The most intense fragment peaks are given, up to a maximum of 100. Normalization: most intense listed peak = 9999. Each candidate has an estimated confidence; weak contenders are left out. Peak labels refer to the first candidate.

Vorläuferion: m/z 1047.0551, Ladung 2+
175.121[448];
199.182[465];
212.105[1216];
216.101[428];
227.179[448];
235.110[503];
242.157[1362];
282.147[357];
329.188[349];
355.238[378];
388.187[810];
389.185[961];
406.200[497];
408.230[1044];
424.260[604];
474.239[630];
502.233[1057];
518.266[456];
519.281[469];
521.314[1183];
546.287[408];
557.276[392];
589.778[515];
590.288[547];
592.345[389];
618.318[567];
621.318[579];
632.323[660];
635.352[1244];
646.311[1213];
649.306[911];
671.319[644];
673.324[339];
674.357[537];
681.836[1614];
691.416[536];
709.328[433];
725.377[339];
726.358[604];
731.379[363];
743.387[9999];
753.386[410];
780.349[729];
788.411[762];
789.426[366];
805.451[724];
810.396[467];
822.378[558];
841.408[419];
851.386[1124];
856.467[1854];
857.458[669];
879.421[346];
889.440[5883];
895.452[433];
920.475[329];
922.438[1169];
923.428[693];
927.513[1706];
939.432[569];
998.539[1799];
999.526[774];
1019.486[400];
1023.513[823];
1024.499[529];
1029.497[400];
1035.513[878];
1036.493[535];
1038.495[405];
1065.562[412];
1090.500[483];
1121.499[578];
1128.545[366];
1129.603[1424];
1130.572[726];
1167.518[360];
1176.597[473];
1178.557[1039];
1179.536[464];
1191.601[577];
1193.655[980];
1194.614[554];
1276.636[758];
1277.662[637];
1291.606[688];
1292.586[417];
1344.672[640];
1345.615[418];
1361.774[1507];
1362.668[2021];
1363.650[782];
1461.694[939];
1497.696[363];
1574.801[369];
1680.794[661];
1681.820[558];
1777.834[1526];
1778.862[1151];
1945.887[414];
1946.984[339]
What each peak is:
406.200,y_4
519.281,y_5
235.110,b_2
822.378,b_8
1121.499,b_12
1291.606,b_14
1362.668,b_15
1461.694,b_16
1574.801,b_17
388.187,y_4-H2O
1345.615,b_15-NH3
Match: YAVGSAC[Carbamidomethyl]IGGGQGIAVIIQSTA
Reliability: strong
Mods: carbamidomethylation on C7
Chemical formula: C90H149N25O30S
Mass error: +15.9 ppm
Observed mass: 2092.096 Da
Stretches of unproven order: Y1-A2, V3-I8, G9-Q12, G13-I14, Q19-A22

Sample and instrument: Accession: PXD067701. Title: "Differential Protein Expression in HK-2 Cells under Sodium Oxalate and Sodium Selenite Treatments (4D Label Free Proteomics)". The sample was taken from Homo sapiens. Sample conditions: strain: HK-2; material: cells; treatment: sodium oxalate. The digest was prepared with trypsin. Instrument: Q Exactive; fragmentation: HCD.